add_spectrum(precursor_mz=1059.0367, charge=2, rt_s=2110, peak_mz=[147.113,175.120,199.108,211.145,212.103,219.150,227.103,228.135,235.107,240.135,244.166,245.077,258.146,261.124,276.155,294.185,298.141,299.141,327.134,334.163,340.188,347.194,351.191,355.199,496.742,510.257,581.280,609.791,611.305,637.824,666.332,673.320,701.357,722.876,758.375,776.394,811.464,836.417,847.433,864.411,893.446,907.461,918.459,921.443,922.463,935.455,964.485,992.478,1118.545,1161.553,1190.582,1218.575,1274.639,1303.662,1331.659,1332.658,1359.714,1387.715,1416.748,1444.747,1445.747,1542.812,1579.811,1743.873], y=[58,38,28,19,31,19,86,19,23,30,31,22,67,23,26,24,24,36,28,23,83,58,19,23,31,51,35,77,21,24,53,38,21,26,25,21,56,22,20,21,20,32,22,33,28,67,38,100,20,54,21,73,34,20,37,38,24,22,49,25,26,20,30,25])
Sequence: RH[Carbamidomethyl]PYFYAPELLYYAEK
Estimated probability: 70%
Close rivals: none in contention
Measured neutral mass: 2116.059 Da
Fragment annotation:
ion	m/z
y1	147.11
y2-H2O	258.15
y2	276.16
int APE	298.14
b2-NH3	334.16
int PEL	340.19
y3	347.19
b2	351.19
y4	510.26
b9++	609.79
b4	611.31
b10++	666.33
y5	673.32
b11++	722.88
b5	758.38
a6	893.45
b6	921.44
a7	964.49
b7	992.48
a9	1190.58
b9	1218.58
a10	1303.66
b10	1331.66
b10 iso1	1332.66
a11	1416.75
b11	1444.75
b11 iso1	1445.75

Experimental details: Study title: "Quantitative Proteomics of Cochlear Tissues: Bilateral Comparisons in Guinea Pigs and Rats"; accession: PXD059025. The study's record names Rattus norvegicus and Cavia porcellus. Experimental condition: run type: fraction series; material: cochlea (whole tissue); health: healthy; extract: SDS-PAGE in-gel trypsin digest; fraction: gel slice 4. For digestion, trypsin was used. The fragmentation method was HCD, and the measurements were made on Q Exactive.